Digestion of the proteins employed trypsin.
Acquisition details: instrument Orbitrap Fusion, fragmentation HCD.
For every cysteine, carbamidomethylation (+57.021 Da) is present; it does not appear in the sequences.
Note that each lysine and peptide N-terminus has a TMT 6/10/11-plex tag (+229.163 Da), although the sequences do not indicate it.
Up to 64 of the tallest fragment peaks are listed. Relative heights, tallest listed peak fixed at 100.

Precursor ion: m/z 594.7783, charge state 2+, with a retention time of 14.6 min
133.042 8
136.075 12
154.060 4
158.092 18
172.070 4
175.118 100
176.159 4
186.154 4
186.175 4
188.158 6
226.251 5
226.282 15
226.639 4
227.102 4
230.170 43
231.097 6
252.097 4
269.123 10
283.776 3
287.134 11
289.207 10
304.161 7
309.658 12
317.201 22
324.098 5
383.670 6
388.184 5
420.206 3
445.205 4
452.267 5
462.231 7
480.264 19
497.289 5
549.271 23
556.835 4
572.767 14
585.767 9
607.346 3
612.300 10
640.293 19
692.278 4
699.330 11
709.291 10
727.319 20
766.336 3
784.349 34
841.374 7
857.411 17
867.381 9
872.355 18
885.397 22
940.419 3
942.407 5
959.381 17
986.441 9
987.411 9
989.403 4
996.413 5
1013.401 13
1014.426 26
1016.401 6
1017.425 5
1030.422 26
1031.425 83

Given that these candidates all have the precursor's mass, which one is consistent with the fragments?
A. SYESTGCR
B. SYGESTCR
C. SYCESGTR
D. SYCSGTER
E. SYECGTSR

It's D: SYCSGTER.

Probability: 99%
Labelled peaks:
m/z 175.118: y1
m/z 230.170: tag ion
m/z 784.349: b5
m/z 317.201: b1
m/z 885.397: b6
m/z 727.319: b4
m/z 640.293: b3
m/z 480.264: b2
m/z 158.092: y1-NH3
m/z 872.355: y7
m/z 136.075: immonium Y
m/z 287.134: y2-NH3
m/z 699.330: a4
m/z 612.300: a3
m/z 289.207: a1
m/z 709.291: y6
m/z 585.767: p-H2O++
m/z 867.381: b6-H2O
m/z 133.042: immonium C(cam)
m/z 304.161: y2
m/z 462.231: y4
m/z 231.097: int TE
m/z 324.098: int YC
m/z 388.184: y3-NH3
m/z 452.267: a2
m/z 445.205: y4-NH3
m/z 766.336: b5-H2O